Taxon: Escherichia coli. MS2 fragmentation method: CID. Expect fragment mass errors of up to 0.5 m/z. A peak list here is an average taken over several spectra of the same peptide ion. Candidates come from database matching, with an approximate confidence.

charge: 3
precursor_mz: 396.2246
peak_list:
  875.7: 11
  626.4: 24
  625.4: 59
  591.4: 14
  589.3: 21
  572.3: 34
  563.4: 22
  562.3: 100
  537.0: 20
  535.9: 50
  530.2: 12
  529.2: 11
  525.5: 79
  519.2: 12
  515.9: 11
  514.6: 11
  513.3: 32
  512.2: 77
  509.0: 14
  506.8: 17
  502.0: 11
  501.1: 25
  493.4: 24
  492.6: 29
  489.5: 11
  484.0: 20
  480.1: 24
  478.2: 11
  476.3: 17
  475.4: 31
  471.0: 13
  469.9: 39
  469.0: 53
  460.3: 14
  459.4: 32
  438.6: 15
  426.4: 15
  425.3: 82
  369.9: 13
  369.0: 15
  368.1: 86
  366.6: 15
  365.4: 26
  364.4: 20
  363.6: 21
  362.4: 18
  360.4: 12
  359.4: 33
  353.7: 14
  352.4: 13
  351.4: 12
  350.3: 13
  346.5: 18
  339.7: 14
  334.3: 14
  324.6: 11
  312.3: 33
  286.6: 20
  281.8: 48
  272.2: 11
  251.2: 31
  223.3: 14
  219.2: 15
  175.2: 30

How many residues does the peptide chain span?
Residue count: 9.

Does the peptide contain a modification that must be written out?
The answer is no.

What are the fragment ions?
175.2  y1 +R
312.3  y2 +H
425.3  y3 +L
562.3  y4 +H
281.8  y4^2+
469.0  y7^2+ +NFI
525.5  y8^2+ +L
251.2  b2 +HL
365.4  b3 +N
512.2  b4 +F
625.4  b5 +I
875.7  b7 +HL
438.6  b7^2+
506.8  b8^2+ +H
223.3  a2
426.4  y3 13C
513.3  b4 13C
563.4  y4 13C
626.4  b5 13C

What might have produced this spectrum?
HLNFIHLHR
Match confidence: 0.99

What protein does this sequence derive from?
High-affinity choline transport protein (betT, P0ABC9), residues 657 to 665.